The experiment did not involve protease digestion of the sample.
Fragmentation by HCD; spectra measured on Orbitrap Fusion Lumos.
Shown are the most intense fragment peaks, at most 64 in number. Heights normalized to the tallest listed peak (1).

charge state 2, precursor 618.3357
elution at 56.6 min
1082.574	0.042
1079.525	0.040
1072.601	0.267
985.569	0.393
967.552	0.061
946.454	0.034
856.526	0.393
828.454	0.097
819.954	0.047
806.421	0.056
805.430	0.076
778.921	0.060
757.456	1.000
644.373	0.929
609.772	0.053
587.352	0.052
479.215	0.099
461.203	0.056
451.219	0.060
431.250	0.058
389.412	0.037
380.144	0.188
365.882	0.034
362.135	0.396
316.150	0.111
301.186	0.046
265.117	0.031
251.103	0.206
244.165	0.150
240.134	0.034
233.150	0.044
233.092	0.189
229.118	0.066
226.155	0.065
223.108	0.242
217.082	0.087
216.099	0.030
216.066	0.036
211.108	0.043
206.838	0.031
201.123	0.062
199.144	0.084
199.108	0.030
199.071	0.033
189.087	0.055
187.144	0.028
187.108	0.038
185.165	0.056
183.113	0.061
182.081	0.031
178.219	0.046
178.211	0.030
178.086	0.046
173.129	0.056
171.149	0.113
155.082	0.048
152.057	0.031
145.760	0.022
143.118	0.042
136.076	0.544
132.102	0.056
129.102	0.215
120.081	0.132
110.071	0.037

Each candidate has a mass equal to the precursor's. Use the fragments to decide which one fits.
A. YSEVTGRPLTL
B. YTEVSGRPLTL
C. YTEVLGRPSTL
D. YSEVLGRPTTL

Answer: D

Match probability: 99%
Peaks accounted for: y7 (757.46), y6 (644.37), Y immonium (136.08), b3-H2O (362.14), y9 (985.57), y8 (856.53), y10 (1072.60), a2 (223.11), b2 (251.10), b2-H2O (233.09), b3 (380.14), internal SEV (316.15), b4 (479.22), internal SE (217.08), internal EV (229.12), internal EV-CO (201.12), y9-H2O (967.55), a4 (451.22), y4 (431.25), y1 (132.10), b4-H2O (461.20), internal SE-CO (189.09), y5 (587.35), y2 (233.15), internal EV-H2O (211.11), internal SE-H2O (199.07), internal PT (199.11)